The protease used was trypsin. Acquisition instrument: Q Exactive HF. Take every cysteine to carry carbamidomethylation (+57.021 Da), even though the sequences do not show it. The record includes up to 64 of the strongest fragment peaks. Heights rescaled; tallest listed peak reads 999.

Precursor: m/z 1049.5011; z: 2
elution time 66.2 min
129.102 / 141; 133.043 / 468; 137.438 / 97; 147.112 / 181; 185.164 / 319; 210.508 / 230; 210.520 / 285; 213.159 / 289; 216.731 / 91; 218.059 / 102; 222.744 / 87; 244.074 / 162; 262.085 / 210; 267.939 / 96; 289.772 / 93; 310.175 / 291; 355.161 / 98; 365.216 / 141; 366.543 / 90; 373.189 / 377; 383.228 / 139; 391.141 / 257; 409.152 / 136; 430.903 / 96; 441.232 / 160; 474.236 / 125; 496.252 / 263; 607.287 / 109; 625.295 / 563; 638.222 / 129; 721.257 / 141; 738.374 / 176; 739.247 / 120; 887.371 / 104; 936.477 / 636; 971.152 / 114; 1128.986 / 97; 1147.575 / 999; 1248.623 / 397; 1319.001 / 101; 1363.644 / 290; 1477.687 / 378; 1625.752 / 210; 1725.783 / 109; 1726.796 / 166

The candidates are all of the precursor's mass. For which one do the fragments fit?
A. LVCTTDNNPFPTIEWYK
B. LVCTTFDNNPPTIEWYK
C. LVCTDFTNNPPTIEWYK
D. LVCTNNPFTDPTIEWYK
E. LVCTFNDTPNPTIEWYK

The answer is E. The b and y ion matches total 10 for A, 11 for B, 11 for C, 10 for D and 13 for E.

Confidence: firm
Fragment ions: 147.112 [y1] | 310.175 [y2] | 496.252 [y3] | 625.295 [y4] | 738.374 [y5] | 936.477 [y7] | 1147.575 [y9] | 1248.623 [y10] | 1363.644 [y11] | 1477.687 [y12] | 213.159 [b2] | 373.189 [b3] | 474.236 [b4] | 129.102 [y1-H2O] | 607.287 [y4-H2O] | 185.164 [a2] | 244.074 [internal-CT-H2O] | 262.085 [internal-CT] | 391.141 [internal-CTF-H2O] | 409.152 [internal-CTF] | 441.232 [internal-PTIE] | 133.043 [imm(C(cam))]